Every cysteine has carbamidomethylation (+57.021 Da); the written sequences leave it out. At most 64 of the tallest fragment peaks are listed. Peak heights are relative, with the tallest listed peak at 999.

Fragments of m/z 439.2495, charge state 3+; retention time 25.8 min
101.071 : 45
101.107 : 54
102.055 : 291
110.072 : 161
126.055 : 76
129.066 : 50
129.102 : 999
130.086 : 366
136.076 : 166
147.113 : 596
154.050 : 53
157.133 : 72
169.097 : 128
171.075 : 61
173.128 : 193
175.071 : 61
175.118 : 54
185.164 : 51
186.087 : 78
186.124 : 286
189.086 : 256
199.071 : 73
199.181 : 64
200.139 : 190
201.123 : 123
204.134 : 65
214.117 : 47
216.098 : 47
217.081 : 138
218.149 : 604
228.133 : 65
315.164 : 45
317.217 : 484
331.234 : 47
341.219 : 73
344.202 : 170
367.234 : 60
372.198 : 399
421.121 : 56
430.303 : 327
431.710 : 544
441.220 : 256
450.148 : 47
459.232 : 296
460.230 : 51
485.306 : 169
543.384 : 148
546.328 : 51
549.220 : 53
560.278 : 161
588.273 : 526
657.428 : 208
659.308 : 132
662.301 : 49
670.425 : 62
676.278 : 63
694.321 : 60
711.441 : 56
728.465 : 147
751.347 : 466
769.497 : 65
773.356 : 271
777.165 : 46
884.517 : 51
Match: RSGASEANLIVAK - 99%
PTMs: none
Theoretical neutral mass: 1314.7256 Da
Mass error: +0.8 ppm
Share of listed intensity explained: 68%
Bonds covered: 9 of 12
Observed mass: 1314.727 Da
Order not fixed by the main ion series: R1-A4
Annotation:
- 129.102: y1-H2O+
- 218.149: y2+
- 147.113: y1+
- 588.273: b6+
- 317.217: y3+
- 372.198: b4+
- 130.086: y1-NH3+
- 430.303: y4+
- 459.232: b5+
- 102.055: imm. E
- 773.356: b8+
- 189.086: internal SE-CO
- 441.220: b5-H2O+
- 657.428: y6+
- 200.139: y2-H2O+
- 344.202: a4+
- 560.278: a6+
- 543.384: y5+
- 728.465: y7+
- 217.081: internal SE
- 659.308: b7+
- 201.123: y2-NH3+
- 186.087: internal AN
- 341.219: internal NLI
- 199.071: internal SE-H2O
- 228.133: internal NL
- 711.441: y7-NH3+
- 101.107: imm. K
- 129.066: internal GA
- 216.098: internal SGA
- 101.071: internal GA-CO

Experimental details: Sample: Homo sapiens. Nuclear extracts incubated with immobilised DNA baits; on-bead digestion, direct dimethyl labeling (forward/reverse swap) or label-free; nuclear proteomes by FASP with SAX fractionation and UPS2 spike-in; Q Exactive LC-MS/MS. Sample conditions: method: label-free. The protease used was trypsin. Fragmented by HCD.